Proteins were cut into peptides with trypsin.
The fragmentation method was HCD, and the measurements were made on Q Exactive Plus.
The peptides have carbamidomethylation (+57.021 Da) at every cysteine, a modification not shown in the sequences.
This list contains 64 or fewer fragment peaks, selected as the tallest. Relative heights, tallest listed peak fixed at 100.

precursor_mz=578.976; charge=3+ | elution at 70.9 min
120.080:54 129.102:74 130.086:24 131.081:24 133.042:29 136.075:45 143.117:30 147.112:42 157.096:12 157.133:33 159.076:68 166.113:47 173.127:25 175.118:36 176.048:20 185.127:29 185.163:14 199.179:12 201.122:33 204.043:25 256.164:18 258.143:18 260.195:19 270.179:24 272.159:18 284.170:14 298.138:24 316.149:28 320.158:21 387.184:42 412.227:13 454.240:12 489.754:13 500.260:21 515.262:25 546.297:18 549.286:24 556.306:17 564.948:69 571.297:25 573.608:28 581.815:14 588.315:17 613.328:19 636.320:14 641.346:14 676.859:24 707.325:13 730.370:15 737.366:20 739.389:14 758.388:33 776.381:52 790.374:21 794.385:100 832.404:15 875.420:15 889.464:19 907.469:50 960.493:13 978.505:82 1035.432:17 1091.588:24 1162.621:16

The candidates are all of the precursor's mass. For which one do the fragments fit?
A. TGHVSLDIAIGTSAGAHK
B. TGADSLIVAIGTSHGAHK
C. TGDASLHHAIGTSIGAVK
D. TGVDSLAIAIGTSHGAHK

D
Totals of matched b and y ions: 4 for A, 12 for B, 2 for C and 18 for D.

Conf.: very high
Assigned peaks: y8 (794.39), y10 (978.51), y1-H2O (129.10), b2 (159.08), y8-H2O (776.38), y9 (907.47), y1 (147.11), internal DSLA (387.18), internal DSL (316.15), y11 (1091.59), a2 (131.08), internal DSL-H2O (298.14), y1-NH3 (130.09), y5 (549.29), y7 (737.37), y9-H2O (889.46), internal AIA (256.16), b3 (258.14), y11^2 (546.30), internal SLA (272.16), y12 (1162.62), y12^2 (581.82), y6 (636.32), y15^2 (739.39), y2 (284.17), y10-H2O (960.49), y4 (412.23), y10^2 (489.75), y9^2 (454.24)